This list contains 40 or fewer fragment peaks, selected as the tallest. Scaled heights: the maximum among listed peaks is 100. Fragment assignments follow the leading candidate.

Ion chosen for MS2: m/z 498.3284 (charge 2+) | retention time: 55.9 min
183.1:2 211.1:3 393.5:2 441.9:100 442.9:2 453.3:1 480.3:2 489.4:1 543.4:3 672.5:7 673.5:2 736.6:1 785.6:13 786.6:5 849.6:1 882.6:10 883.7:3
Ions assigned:
* 543.4 = y5
* 672.5 = y6
* 785.6 = y7
* 393.5 = y7²⁺
* 882.6 = y8
* 441.9 = y8²⁺
* 211.1 = b2
* 453.3 = b4
* 849.6 = b8
* 183.1 = a2
* 673.5 = y6 M+1
* 786.6 = y7 M+1
* 883.7 = y8 M+1
Proposed peptides:
#1 IPLEILAVK (confidence 0.99)
Chemical formula: C48H86N10O12
Mass error: -0.4 ppm
Intensity explained: 96%
Bonds covered: 5 of 8

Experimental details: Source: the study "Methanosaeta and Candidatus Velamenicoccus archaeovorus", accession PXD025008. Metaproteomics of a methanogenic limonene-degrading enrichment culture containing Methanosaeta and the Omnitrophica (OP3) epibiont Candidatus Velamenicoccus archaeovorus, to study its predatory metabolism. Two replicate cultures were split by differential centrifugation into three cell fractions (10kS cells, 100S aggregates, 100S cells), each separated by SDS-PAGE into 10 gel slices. Recorded for this sample: run type: fraction series; organism: Methanosaeta and Candidatus Velamenicoccus archaeovorus (enrichment culture); material: cells; medium: methanogenic medium with limonene as carbon source; extract: 10 000 S pellet (10kS cells); fraction: gel slice 01. Digested with trypsin. Instrument: LTQ Orbitrap Velos (fragmentation by CID). Fragment tolerance: 0.5 m/z.